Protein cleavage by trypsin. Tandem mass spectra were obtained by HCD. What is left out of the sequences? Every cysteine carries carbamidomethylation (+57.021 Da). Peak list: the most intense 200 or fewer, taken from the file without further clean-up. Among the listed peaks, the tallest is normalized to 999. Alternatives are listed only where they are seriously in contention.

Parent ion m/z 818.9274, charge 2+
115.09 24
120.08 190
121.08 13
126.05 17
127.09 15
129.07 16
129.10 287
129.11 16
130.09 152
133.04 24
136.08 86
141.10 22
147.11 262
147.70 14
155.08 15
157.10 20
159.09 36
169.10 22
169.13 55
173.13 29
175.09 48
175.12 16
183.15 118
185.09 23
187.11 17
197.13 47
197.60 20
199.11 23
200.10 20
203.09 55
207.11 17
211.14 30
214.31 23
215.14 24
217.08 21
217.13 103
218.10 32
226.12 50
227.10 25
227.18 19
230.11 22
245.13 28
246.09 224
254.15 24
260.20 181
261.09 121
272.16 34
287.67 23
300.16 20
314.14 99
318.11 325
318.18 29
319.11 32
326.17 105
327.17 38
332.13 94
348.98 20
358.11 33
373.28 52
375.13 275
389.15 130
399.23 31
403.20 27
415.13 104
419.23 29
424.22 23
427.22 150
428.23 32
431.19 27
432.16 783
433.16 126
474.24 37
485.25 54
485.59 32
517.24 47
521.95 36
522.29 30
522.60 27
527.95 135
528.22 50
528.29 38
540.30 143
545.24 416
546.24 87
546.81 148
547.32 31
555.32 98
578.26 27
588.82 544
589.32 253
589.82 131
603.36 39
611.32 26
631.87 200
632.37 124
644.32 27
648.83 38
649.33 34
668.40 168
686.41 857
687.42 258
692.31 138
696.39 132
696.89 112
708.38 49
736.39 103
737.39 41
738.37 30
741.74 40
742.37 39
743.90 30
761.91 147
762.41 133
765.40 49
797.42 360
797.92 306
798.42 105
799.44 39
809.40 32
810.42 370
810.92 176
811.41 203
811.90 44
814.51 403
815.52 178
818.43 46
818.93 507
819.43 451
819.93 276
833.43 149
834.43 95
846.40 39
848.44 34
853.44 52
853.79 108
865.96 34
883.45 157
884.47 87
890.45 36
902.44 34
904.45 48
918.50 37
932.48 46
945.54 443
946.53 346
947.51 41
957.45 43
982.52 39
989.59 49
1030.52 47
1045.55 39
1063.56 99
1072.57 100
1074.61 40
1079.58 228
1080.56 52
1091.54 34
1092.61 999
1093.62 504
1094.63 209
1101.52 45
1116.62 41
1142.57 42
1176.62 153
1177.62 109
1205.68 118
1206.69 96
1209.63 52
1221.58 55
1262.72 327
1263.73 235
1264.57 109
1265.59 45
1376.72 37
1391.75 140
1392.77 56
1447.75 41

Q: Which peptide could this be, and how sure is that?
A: [Carbamyl]-AMEGIFMKPSELLK, 99%

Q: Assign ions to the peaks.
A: 1092.61 y9, 686.41 y6, 432.16 b4, 818.93 prec++, 1093.62 y9 13C, 819.43 prec++ 13C, 945.54 y8, 545.24 b5, 814.51 y7, 810.42 prec-NH3++, 1262.72 y11, 318.11 internal-MEG, 129.10 y1-H2O, 819.93 prec++ 13C2, 375.13 b3, 147.11 y1, 687.42 y6 13C, 1263.73 y11 13C, 246.09 b2, 1094.63 y9 13C2, 811.41 prec-NH3++ 13C2, 631.87 y11++, 120.08 immonium F, 260.20 y2, 810.92 prec-NH3++ 13C, 668.40 y6-H2O, 130.09 y1-NH3, 427.22 internal-PSEL, 546.81 y9++, 761.91 y13++, 1391.75 y12, 692.31 b6, 762.41 y13++ 13C, 696.39 y12++, 433.16 b4 13C, 632.37 y11++ 13C, 261.09 internal-ME, 696.89 y12++ 13C, 1264.57 b11, 314.14 internal-PSE, 546.24 b5 13C, 1392.77 y12 13C, 373.28 y3, 517.24 a5, 1074.61 y9-H2O, 603.36 y10++, 428.23 internal-PSEL 13C, 218.10 a2, 319.11 internal-MEG 13C, 547.32 y9++ 13C, 318.18 internal-GIF, 185.09 internal-PS, 217.08 internal-SE, 300.16 internal-EGI, 157.10 internal-PS-CO, 227.18 internal-LL, 121.08 immonium F 13C

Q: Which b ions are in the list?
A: b2, b3, b4, b5, b6 and b11.

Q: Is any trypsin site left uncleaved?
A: Zero.

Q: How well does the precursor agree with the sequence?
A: The deviation from the calculated m/z of 818.9255 is +2.3 ppm.

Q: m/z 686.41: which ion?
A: Ion: y6. m/z: 686.41. Corresponds to the last 6 residues (PSELLK), charge 1+.